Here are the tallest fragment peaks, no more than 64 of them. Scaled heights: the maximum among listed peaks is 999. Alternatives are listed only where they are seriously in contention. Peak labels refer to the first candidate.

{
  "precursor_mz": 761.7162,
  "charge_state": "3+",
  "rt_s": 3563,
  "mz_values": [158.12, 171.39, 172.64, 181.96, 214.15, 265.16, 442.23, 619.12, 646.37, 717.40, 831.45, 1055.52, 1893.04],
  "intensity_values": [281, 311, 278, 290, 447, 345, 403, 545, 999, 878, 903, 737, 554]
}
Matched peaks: 646.37 (y6), 717.40 (y7 +A), 831.45 (y8 +N), 1055.52 (b9)
Shortlist: {"EFNHPLFVAYAYNAGPGFLR": "tentative"}

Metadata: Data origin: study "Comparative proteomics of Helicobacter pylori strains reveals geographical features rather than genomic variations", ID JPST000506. Conditions of this sample: organism: Helicobacter pylori. Digestion enzyme: trypsin.